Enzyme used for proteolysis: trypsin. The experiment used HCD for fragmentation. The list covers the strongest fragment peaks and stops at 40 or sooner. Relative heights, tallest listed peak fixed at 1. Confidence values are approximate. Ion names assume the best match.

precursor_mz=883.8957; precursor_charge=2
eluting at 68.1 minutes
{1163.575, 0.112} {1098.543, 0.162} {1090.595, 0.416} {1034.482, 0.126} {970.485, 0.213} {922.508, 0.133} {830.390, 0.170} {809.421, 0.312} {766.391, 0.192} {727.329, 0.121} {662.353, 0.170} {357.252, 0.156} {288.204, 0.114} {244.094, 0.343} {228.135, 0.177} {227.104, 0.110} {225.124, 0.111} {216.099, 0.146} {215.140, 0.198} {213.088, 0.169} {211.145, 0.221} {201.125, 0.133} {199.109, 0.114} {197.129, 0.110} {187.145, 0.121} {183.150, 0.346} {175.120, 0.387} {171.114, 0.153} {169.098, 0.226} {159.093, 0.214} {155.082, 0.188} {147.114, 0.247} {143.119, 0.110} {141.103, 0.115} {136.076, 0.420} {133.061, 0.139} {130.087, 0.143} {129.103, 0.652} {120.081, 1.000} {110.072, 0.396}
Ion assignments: 120.081 imm F, 136.076 imm Y, 175.120 y1, 216.099 a2, 244.094 b2, 766.391 y6-CH4SO, 830.390 y6, 970.485 y8-CH4SO, 1034.482 y8, 1098.543 y9-CH4SO
Candidate: DQFDVQGFPTM(+15.99)YFR, probable, 90%
Mods: oxidation on M11; Elemental formula: C81H111N19O24S; Intensity explained: 35%; Order not shown by the fragments: D1-Q2, F3-Q6, G7-F8, P9-F13